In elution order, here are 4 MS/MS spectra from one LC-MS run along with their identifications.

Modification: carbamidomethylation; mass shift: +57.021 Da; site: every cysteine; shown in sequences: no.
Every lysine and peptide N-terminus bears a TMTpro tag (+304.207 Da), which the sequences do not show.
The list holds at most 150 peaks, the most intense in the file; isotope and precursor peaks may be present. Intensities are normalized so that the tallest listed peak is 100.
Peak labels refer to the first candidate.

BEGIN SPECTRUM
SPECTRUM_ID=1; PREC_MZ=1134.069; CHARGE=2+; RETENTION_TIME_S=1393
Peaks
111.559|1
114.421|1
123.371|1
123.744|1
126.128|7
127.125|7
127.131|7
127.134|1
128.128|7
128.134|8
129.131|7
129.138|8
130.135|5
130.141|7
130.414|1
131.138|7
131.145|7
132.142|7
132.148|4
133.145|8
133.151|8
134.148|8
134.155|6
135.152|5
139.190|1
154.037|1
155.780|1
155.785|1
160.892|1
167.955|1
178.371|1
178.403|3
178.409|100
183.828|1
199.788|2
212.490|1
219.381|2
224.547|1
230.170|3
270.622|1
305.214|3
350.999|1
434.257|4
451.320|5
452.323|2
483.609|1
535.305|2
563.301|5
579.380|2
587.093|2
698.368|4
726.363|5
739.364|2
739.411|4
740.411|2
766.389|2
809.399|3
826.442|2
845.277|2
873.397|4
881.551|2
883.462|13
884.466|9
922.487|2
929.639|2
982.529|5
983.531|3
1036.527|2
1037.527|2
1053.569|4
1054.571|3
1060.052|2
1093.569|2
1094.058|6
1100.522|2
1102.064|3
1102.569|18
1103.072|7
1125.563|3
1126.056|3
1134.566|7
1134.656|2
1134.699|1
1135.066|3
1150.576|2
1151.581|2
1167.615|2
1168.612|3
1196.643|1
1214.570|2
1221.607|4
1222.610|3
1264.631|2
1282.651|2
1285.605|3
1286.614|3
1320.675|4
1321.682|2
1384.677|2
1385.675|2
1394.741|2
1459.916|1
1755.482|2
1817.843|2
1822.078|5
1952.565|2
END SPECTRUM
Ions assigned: [(451.32, "y(1)"), (579.38, "y(2)"), (739.41, "y(3)"), (826.44, "y(4)"), (883.46, "y(5)"), (982.53, "y(6)"), (1053.57, "y(7)"), (1167.62, "y(8)"), (1394.74, "y(10)"), (434.26, "b(1)"), (563.30, "b(2)"), (726.36, "b(3)"), (873.40, "b(4)"), (1100.52, "b(6)"), (1214.57, "b(7)"), (1285.61, "b(8)"), (1384.68, "b(9)"), (1150.58, "y(8)-NH3"), (1264.63, "y(9)-NH3"), (809.40, "b(4)-CH4SO"), (922.49, "b(5)-CH4SO"), (1036.53, "b(6)-CH4SO"), (1221.61, "b(8)-CH4SO"), (1320.68, "b(9)-CH4SO"), (535.31, "a(2)"), (698.37, "a(3)"), (1102.06, "parent-CH4SO++"), (1125.56, "parent-NH3++"), (305.21, "intact tag"), (126.13, "reporter ion"), (127.13, "reporter ion"), (127.13, "reporter ion"), (127.13, "reporter ion"), (128.13, "reporter ion"), (128.13, "reporter ion"), (129.13, "reporter ion"), (129.14, "reporter ion"), (130.14, "reporter ion"), (130.14, "reporter ion"), (131.14, "reporter ion"), (131.15, "reporter ion"), (132.14, "reporter ion"), (132.15, "reporter ion"), (133.15, "reporter ion"), (133.15, "reporter ion"), (134.15, "reporter ion"), (134.16, "reporter ion"), (135.15, "reporter ion"), (452.32, "y(1) M+1"), (740.41, "y(3) M+1"), (884.47, "y(5) M+1"), (983.53, "y(6) M+1"), (1037.53, "b(6)-CH4SO M+1"), (1054.57, "y(7) M+1"), (1126.06, "parent-NH3++ M+1"), (1151.58, "y(8)-NH3 M+1"), (1222.61, "b(8)-CH4SO M+1"), (1286.61, "b(8) M+1"), (1321.68, "b(9)-CH4SO M+1"), (1385.68, "b(9) M+1")]
Interpretation: EEYM[Oxidation]LNNAVGSCQK (prob. 0.99)
Calculated monoisotopic mass: 2266.1219 Da; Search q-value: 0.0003; Species: Homo sapiens; Order not fixed by the main ion series: L5-N6

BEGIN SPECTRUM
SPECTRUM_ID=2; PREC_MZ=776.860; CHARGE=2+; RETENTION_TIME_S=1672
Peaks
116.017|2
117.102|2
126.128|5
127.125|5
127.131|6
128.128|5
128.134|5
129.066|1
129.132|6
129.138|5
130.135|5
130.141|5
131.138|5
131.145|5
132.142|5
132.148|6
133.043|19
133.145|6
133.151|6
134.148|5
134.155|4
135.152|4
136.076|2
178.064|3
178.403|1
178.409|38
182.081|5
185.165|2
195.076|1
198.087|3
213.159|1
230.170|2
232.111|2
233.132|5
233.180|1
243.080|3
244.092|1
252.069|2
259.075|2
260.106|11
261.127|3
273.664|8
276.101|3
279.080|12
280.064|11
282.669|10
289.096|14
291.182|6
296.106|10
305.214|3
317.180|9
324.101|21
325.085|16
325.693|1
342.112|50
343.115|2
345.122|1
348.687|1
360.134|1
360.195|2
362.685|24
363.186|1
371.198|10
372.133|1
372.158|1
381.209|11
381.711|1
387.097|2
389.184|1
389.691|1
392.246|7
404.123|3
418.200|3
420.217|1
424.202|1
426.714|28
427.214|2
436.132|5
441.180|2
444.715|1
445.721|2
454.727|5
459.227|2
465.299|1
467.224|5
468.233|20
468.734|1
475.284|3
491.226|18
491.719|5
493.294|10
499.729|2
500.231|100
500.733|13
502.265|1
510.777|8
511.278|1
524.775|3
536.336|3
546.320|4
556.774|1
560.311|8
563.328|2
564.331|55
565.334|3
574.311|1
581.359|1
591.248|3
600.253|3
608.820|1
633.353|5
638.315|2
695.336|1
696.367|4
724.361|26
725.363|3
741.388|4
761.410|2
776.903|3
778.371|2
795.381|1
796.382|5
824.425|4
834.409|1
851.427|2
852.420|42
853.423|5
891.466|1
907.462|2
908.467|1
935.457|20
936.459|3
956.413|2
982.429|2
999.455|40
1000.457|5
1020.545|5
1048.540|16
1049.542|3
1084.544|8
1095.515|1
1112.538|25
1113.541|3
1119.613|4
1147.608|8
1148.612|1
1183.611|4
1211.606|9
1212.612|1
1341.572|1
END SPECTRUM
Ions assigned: [(182.08, "y(1)"), (342.11, "y(2)"), (441.18, "y(3)"), (392.25, "b(1)"), (493.29, "b(2)"), (564.33, "b(3)"), (724.36, "b(4)"), (852.42, "b(5)"), (999.46, "b(6)"), (1112.54, "b(7)"), (1211.61, "b(8)"), (324.10, "y(2)-H2O"), (475.28, "b(2)-H2O"), (546.32, "b(3)-H2O"), (834.41, "b(5)-H2O"), (935.46, "b(6)-CH4SO"), (982.43, "b(6)-NH3"), (1048.54, "b(7)-CH4SO"), (1095.52, "b(7)-NH3"), (1147.61, "b(8)-CH4SO"), (465.30, "a(2)"), (536.34, "a(3)"), (696.37, "a(4)"), (824.43, "a(5)"), (1084.54, "a(7)"), (1183.61, "a(8)"), (360.13, "internal ACQ"), (360.20, "internal M[Oxidation]LV"), (389.18, "internal QM[Oxidation]L"), (436.13, "internal CQM[Oxidation]"), (133.04, "immonium C(cam)"), (136.08, "immonium Y"), (305.21, "intact tag"), (126.13, "reporter ion"), (127.13, "reporter ion"), (127.13, "reporter ion"), (128.13, "reporter ion"), (128.13, "reporter ion"), (129.13, "reporter ion"), (129.14, "reporter ion"), (130.14, "reporter ion"), (130.14, "reporter ion"), (131.14, "reporter ion"), (131.15, "reporter ion"), (132.14, "reporter ion"), (132.15, "reporter ion"), (133.15, "reporter ion"), (133.15, "reporter ion"), (134.15, "reporter ion"), (134.16, "reporter ion"), (135.15, "reporter ion"), (343.12, "y(2) M+1"), (565.33, "b(3) M+1"), (725.36, "b(4) M+1"), (853.42, "b(5) M+1"), (936.46, "b(6)-CH4SO M+1"), (1000.46, "b(6) M+1"), (1049.54, "b(7)-CH4SO M+1"), (1113.54, "b(7) M+1"), (1148.61, "b(8)-CH4SO M+1"), (1212.61, "b(8) M+1")]
Interpretation: STACQM[Oxidation]LVCY (prob. 0.99)
Calculated monoisotopic mass: 1551.7056 Da; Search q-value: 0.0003; Species: Homo sapiens; Termini: one end was not made by the enzyme; Order not fixed by the main ion series: none

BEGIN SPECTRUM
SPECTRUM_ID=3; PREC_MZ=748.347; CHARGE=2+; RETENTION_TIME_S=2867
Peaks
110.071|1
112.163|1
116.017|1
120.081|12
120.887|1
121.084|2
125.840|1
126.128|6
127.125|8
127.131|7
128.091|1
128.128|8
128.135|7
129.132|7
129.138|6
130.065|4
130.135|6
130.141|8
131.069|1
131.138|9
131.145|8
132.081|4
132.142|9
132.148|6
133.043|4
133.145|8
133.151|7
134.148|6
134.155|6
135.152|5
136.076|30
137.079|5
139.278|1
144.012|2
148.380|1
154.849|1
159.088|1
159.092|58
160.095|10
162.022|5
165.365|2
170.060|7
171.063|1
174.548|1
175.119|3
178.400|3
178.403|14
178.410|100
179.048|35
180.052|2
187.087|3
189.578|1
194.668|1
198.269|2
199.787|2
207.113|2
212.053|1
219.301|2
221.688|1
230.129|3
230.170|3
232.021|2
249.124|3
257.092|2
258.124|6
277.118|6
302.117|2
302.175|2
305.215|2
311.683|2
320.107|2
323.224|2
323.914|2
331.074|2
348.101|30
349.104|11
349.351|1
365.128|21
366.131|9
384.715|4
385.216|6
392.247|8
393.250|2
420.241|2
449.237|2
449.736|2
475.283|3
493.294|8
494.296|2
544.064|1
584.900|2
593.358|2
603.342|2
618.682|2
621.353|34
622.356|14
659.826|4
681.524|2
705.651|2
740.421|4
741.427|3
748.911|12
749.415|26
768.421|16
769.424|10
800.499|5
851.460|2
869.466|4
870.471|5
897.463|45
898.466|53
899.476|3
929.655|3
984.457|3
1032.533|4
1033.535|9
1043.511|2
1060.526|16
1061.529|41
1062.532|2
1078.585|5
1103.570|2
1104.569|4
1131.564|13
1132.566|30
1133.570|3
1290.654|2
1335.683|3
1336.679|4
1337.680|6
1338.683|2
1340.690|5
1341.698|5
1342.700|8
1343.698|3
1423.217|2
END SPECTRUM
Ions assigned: [(179.05, "y(1)"), (365.13, "y(2)"), (392.25, "b(1)"), (493.29, "b(2)"), (621.35, "b(3)"), (768.42, "b(4)"), (897.46, "b(5)"), (1060.53, "b(6)"), (1131.56, "b(7)"), (475.28, "b(2)-H2O"), (603.34, "b(3)-H2O"), (593.36, "a(3)"), (869.47, "a(5)"), (1032.53, "a(6)"), (1103.57, "a(7)"), (120.08, "immonium F"), (133.04, "immonium C(cam)"), (136.08, "immonium Y"), (159.09, "immonium W"), (305.22, "intact tag"), (126.13, "reporter ion"), (127.13, "reporter ion"), (127.13, "reporter ion"), (128.13, "reporter ion"), (128.14, "reporter ion"), (129.13, "reporter ion"), (129.14, "reporter ion"), (130.14, "reporter ion"), (130.14, "reporter ion"), (131.14, "reporter ion"), (131.15, "reporter ion"), (132.14, "reporter ion"), (132.15, "reporter ion"), (133.15, "reporter ion"), (133.15, "reporter ion"), (134.15, "reporter ion"), (134.16, "reporter ion"), (135.15, "reporter ion"), (121.08, "immonium F M+1"), (137.08, "immonium Y M+1"), (160.10, "immonium W M+1"), (180.05, "y(1) M+1"), (366.13, "y(2) M+1"), (393.25, "b(1) M+1"), (494.30, "b(2) M+1"), (622.36, "b(3) M+1"), (769.42, "b(4) M+1")]
Interpretation: STQFEYAWC (prob. 0.99)
Calculated monoisotopic mass: 1494.6774 Da; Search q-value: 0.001; Species: Homo sapiens; Termini: one end was not made by the enzyme; Order not fixed by the main ion series: none

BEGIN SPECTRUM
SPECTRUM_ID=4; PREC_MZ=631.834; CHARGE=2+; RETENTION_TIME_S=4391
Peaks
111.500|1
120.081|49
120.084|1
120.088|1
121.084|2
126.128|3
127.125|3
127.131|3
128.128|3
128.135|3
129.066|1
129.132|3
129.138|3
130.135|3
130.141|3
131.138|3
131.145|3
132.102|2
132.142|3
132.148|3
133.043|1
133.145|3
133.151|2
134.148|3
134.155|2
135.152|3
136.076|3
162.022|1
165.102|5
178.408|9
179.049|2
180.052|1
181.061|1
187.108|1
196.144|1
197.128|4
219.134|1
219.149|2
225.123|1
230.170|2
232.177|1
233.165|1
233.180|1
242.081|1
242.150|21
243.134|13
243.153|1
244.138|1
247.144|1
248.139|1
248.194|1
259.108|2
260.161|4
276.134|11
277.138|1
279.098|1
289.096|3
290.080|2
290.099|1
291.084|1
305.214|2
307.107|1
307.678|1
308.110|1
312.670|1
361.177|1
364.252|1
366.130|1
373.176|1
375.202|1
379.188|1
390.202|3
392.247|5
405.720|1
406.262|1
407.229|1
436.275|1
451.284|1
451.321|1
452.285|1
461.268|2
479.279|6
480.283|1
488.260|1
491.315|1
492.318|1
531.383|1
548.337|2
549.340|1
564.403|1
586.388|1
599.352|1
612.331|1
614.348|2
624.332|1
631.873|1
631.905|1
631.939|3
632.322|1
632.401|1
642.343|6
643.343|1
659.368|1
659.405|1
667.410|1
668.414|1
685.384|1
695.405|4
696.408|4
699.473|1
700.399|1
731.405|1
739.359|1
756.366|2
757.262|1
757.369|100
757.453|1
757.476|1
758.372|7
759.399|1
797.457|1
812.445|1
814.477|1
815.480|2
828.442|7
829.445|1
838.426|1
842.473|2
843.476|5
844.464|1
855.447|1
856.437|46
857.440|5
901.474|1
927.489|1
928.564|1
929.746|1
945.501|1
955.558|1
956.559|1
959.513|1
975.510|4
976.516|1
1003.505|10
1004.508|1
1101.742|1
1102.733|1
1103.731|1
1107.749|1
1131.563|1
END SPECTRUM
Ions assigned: [(260.16, "y(2)"), (407.23, "y(3)"), (392.25, "b(1)"), (479.28, "b(2)"), (642.34, "b(3)"), (757.37, "b(4)"), (856.44, "b(5)"), (1003.51, "b(6)"), (1131.56, "b(7)"), (242.15, "y(2)-H2O"), (243.13, "y(2)-NH3"), (390.20, "y(3)-NH3"), (461.27, "b(2)-H2O"), (624.33, "b(3)-H2O"), (739.36, "b(4)-H2O"), (838.43, "b(5)-H2O"), (364.25, "a(1)"), (451.28, "a(2)"), (614.35, "a(3)"), (828.44, "a(5)"), (975.51, "a(6)"), (219.15, "internal VF-CO"), (247.14, "internal VF"), (248.14, "internal FQ-CO"), (276.13, "internal FQ"), (279.10, "internal YD"), (366.13, "internal SYD"), (375.20, "internal VFQ"), (120.08, "immonium F"), (136.08, "immonium Y"), (305.21, "intact tag"), (126.13, "reporter ion"), (127.13, "reporter ion"), (127.13, "reporter ion"), (128.13, "reporter ion"), (128.14, "reporter ion"), (129.13, "reporter ion"), (129.14, "reporter ion"), (130.14, "reporter ion"), (130.14, "reporter ion"), (131.14, "reporter ion"), (131.15, "reporter ion"), (132.14, "reporter ion"), (132.15, "reporter ion"), (133.15, "reporter ion"), (133.15, "reporter ion"), (134.15, "reporter ion"), (134.16, "reporter ion"), (135.15, "reporter ion"), (121.08, "immonium F M+1"), (243.15, "y(2)-H2O M+1"), (244.14, "y(2)-NH3 M+1"), (277.14, "internal FQ M+1"), (480.28, "b(2) M+1"), (643.34, "b(3) M+1"), (758.37, "b(4) M+1"), (829.45, "a(5) M+1"), (857.44, "b(5) M+1"), (976.52, "a(6) M+1"), (1004.51, "b(6) M+1")]
Interpretation: SSYDVFQL (prob. 0.99)
Calculated monoisotopic mass: 1261.6515 Da; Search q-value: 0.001; Species: Homo sapiens; Termini: one end was not made by the enzyme; Order not fixed by the main ion series: none

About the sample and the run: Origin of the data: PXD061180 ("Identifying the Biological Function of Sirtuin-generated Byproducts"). Species of origin: Homo sapiens. Proteolytic enzyme: trypsin. The instrument in this experiment was Orbitrap Fusion Lumos; ions were fragmented by HCD.